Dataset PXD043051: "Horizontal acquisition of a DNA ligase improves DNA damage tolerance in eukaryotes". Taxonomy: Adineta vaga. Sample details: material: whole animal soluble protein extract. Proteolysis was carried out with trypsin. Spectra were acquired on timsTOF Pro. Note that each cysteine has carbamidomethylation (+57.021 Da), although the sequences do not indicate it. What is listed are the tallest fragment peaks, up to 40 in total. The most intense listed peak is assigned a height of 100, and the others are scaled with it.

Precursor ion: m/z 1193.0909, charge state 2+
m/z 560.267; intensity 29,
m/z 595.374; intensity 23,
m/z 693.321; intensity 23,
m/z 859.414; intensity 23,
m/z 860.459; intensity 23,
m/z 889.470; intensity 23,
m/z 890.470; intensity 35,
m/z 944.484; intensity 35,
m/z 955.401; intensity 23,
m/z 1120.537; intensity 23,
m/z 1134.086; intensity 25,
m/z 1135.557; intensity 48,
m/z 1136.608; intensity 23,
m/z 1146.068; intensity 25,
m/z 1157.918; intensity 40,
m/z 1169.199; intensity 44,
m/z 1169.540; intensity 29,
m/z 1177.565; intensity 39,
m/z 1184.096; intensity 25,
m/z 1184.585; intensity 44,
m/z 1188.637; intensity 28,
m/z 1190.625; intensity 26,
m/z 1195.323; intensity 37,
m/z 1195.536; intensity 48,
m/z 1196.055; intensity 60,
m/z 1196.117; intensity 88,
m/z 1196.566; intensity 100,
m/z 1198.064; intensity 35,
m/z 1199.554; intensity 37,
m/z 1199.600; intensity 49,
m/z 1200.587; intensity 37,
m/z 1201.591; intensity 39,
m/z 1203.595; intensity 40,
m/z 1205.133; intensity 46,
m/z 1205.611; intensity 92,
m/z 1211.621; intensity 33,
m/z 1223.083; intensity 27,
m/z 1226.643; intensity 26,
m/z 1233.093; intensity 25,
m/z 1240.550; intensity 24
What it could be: {"DKLGLAFDIYDMNSNGQIDKK": "60%", "something else": "40%"}
Observed mass: 2384.167 Da
Assignments: y8 at 889.470 | y20^2+ at 1135.557 | b8 at 860.459 | b10 at 1136.608 | precursor-H2O^2+ at 1184.096 | precursor-NH3^2+ at 1184.585